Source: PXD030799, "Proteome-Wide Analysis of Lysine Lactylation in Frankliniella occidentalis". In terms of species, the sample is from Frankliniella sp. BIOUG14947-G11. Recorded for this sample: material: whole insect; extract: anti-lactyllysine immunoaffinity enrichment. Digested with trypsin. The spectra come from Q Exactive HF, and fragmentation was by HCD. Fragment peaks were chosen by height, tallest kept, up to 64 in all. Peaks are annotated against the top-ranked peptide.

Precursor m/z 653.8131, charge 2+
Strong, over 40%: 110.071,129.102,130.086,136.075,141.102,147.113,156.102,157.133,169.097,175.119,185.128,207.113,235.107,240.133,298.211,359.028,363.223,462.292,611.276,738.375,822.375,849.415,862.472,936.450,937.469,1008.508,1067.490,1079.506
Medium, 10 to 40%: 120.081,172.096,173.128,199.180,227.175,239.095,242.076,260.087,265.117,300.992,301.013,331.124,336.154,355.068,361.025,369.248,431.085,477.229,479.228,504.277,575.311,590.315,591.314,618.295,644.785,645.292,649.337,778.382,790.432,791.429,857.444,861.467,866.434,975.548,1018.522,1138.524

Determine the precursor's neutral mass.
1305.612 Da, obtained as 2 × (m/z − 1.00728).

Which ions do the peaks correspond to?
175.119 = y1 +R; 649.337 = y5; 778.382 = y6 +E; 849.415 = y7 +A; 936.450 = y8 +S; 1067.490 = y9 +M; 1138.524 = y10 +A; 618.295 = y11 2+ +P; 169.097 = b2 +AP; 240.133 = b3 +A; 141.102 = a2; 645.292 = parent-NH3 2+; 120.081 = imm F

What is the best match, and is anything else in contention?
APAMSAEFNNVR
ID confidence: near certain, 99%

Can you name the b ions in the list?
b2 and b3.

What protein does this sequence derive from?
Vitellogenin-1-like (LOC113214411, A0A9C6XBK8, Frankliniella occidentalis), residues 696 to 707; the same sequence is also encoded elsewhere (other genes: 4).

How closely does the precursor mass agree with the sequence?
With a calculated m/z of 653.8141, the error comes to -1.5 ppm.

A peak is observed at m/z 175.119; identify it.
Ion: y1. m/z: 175.119. Corresponds to the last residue (R), charge 1+.